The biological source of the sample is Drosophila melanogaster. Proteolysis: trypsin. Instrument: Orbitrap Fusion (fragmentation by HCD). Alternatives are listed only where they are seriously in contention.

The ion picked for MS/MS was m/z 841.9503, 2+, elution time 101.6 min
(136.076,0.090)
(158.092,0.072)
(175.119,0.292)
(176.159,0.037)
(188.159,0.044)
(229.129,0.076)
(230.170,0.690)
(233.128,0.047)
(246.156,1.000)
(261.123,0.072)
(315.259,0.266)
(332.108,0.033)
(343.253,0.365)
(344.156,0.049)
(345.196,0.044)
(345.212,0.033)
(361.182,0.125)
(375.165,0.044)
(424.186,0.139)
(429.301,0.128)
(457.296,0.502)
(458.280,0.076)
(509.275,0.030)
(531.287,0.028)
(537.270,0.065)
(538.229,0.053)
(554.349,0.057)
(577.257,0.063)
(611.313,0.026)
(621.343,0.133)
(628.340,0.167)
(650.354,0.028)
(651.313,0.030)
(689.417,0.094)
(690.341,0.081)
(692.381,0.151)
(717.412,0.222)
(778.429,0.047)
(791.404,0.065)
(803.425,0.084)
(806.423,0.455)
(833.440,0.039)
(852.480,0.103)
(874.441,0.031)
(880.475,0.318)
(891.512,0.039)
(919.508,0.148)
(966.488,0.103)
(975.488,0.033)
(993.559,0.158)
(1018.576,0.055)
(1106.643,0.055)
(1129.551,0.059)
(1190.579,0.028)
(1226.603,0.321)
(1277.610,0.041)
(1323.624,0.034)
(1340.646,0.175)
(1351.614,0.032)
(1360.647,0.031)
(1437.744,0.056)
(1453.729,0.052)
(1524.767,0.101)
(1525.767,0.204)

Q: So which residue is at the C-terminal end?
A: Arginine (R)

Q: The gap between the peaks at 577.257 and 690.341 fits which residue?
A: Difference 113.084, in line with leucine or isoleucine (L/I) (residue mass 113.084).

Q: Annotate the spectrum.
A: 175.119 is y1 +R, 246.156 is y2 +A, 361.182 is y3 +D, 577.257 is y5 +SE, 690.341 is y6 +L, 803.425 is y7 +I, 966.488 is y8 +Y, 1129.551 is y9 +Y, 1226.603 is y10 +P, 1340.646 is y11 +N, 343.253 is b1 +[TMT6plex]-L, 457.296 is b2 +N, 554.349 is b3 +P, 717.412 is b4 +Y, 880.475 is b5 +Y, 993.559 is b6 +I, 1106.643 is b7 +L, 1437.744 is b10 +SED, 158.092 is y1-NH3, 229.129 is y2-NH3, 344.156 is y3-NH3, 1323.624 is y11-NH3, 315.259 is a1, 429.301 is a2, 689.417 is a4, 852.480 is a5, 833.440 is p-NH3^2+, 233.128 is internal-PY-CO, 261.123 is internal-PY, 332.108 is internal-SED, 375.165 is internal-NPY, 424.186 is internal-PYY, 537.270 is internal-PYYI, 538.229 is internal-NPYY, 650.354 is internal-PYYIL, 136.076 is Y immonium, 230.170 is whole tag

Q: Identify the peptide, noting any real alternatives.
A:
1) [TMT6plex]-LNPYYILSEDAR, probability 0.99

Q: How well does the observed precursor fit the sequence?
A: The deviation from the calculated m/z of 841.9512 is -1.1 ppm.

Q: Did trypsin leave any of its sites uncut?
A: No missed cleavages.